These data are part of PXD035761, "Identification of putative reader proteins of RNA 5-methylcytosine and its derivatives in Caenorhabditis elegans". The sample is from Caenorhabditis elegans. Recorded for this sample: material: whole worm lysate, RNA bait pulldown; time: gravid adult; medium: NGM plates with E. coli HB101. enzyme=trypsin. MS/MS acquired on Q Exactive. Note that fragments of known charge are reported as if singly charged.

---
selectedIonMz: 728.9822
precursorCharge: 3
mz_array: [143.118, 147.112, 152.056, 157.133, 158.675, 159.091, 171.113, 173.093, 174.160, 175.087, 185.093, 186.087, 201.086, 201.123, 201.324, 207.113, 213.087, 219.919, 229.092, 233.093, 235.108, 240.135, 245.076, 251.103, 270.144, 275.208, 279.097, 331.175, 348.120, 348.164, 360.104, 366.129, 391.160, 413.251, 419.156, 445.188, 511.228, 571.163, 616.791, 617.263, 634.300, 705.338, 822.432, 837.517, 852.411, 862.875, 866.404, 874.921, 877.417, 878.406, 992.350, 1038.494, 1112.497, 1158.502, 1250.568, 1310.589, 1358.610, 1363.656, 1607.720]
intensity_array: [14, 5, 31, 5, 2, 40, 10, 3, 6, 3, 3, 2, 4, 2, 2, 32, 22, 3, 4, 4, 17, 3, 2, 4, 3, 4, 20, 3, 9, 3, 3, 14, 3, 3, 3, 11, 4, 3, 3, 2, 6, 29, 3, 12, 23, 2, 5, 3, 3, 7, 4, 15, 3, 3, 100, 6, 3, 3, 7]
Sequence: YANNDEDLPDWFADDEKK 0.99
Error: -1.6 ppm | Share of listed intensity explained: 59% | Cleavages seen: 10 of 17 | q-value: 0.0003 | Neutral mass: 2183.925 Da
What each peak is:
y1 147.11
Imm-W 159.09
int. PD-CO 185.09
int. AN 186.09
a2 207.11
int. PD 213.09
int. NN 229.09
b2 235.11
int. DE 245.08
y2 275.21
int. DED 360.10
b4-H2O 445.19
y5 634.30
y6 705.34
y7 852.41
y8 1038.49
y10 1250.57
y11 1363.66
y13 1607.72